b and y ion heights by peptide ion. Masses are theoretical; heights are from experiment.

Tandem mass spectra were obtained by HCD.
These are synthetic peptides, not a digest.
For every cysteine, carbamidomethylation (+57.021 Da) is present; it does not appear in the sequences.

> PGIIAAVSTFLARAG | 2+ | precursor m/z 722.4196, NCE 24
m=155.081;h=17 <b2>
m=268.166;h=50 <b3>
m=374.215;h=16 <y4>
m=381.250;h=48 <b4>
m=452.287;h=49 <b5>
m=523.324;h=55 <b6>
m=622.392;h=45 <b7>
m=649.385;h=22 <b13 2+>
m=684.904;h=35 <b14 2+>
m=709.424;h=26 <b8>
m=735.415;h=58 <y7>
m=822.447;h=100 <y8>
m=921.515;h=55 <y9>
m=992.552;h=58 <y10>
m=1063.589;h=62 <y11>
m=1176.674;h=38 <y12>

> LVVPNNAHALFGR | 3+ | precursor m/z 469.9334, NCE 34
m=175.119;h=6 <y1>
m=213.160;h=79 <b2>
m=232.140;h=8 <y2>
m=246.650;h=1 <y4 2+>
m=312.228;h=2 <b3>
m=350.698;h=9 <y6 2+>
m=379.209;h=12 <y3>
m=386.217;h=3 <y7 2+>
m=443.238;h=8 <y8 2+>
m=492.293;h=12 <y4>
m=500.260;h=21 <y9 2+>
m=548.786;h=100 <y10 2+>
m=563.330;h=24 <y5>
m=598.320;h=15 <y11 2+>
m=700.389;h=22 <y6>
m=771.426;h=8 <y7>
m=885.469;h=10 <y8>
m=999.512;h=9 <y9>
m=1096.565;h=4 <y10>

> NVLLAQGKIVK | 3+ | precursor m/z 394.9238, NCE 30
m=147.113;h=34 <y1>
m=214.119;h=28 <b2>
m=246.181;h=13 <y2>
m=272.694;h=1 <y5 2+>
m=327.203;h=6 <b3>
m=336.724;h=7 <y6 2+>
m=359.265;h=11 <y3>
m=372.242;h=54 <y7 2+>
m=428.784;h=50 <y8 2+>
m=485.326;h=18 <y9 2+>
m=487.360;h=4 <y4>
m=544.382;h=42 <y5>
m=672.440;h=31 <y6>
m=743.477;h=100 <y7>
m=856.561;h=17 <y8>

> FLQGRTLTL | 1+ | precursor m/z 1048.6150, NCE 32
m=261.160;h=29 <b2>
m=389.218;h=37 <b3>
m=446.240;h=8 <b4>
m=602.341;h=100 <b5>
m=660.404;h=27 <y6>
m=703.389;h=26 <b6>
m=788.462;h=22 <y7>
m=816.473;h=22 <b7>
m=917.520;h=45 <b8>

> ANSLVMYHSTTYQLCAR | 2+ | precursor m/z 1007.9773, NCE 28
m=175.119;h=12 <y1>
m=273.119;h=25 <b3>
m=386.203;h=30 <b4>
m=406.187;h=11 <y3>
m=485.272;h=33 <b5>
m=519.271;h=10 <y4>
m=616.312;h=21 <b6>
m=618.793;h=23 <y10 2+>
m=647.329;h=10 <y5>
m=765.845;h=29 <y12 2+>
m=779.376;h=10 <b7>
m=815.379;h=26 <y13 2+>
m=911.440;h=9 <y7>
m=915.437;h=20 <y15 2+>
m=916.435;h=47 <b8>
m=1003.467;h=10 <b9>
m=1012.488;h=26 <y8>
m=1099.520;h=96 <y9>
m=1236.579;h=100 <y10>
m=1399.642;h=69 <y11>
m=1530.683;h=55 <y12>

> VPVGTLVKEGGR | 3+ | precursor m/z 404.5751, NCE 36
m=175.119;h=17 <y1>
m=197.128;h=25 <b2>
m=232.140;h=3 <y2>
m=273.653;h=11 <y5 2+>
m=289.162;h=51 <y3>
m=296.197;h=2 <b3>
m=323.188;h=6 <y6 2+>
m=353.218;h=7 <b4>
m=379.730;h=8 <y7 2+>
m=418.204;h=73 <y4>
m=430.253;h=7 <y8 2+>
m=454.266;h=1 <b5>
m=458.764;h=26 <y9 2+>
m=508.298;h=16 <y10 2+>
m=546.299;h=100 <y5>
m=556.825;h=2 <y11 2+>
m=567.350;h=2 <b6>
m=645.368;h=62 <y6>
m=758.452;h=23 <y7>
m=859.500;h=9 <y8>
m=916.521;h=42 <y9>
m=1015.589;h=10 <y10>